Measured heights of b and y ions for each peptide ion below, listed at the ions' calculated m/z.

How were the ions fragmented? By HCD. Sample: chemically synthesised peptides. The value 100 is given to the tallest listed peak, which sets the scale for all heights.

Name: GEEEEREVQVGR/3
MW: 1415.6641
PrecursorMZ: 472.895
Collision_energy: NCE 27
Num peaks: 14
175.119 2 y1
187.071 18 b2
232.140 3 y2
316.114 2 b3
331.209 8 y3
422.243 5 y7++
459.267 12 y4
486.765 16 y8++
551.286 28 y9++
558.336 2 y5
615.807 100 y10++
687.378 1 y6
859.343 3 b7
958.411 1 b8

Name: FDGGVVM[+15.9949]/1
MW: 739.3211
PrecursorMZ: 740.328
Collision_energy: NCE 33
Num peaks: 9
166.053 48 y1
263.103 7 b2
265.122 100 y2
320.124 5 b3
364.190 4 y3
377.146 32 b4
476.214 24 b5
478.233 3 y5
575.282 3 b6

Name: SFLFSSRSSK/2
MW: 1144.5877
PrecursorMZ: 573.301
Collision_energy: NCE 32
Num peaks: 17
147.113 8 y1
234.145 2 y2
235.108 79 b2
321.177 2 y3
326.175 1 y6++
348.192 25 b3
399.709 14 y7++
456.251 39 y8++
477.278 2 y4
495.260 2 b4
529.785 10 y9++
564.310 17 y5
651.342 63 y6
798.410 100 y7
911.495 52 y8
999.489 3 b9
1058.563 1 y9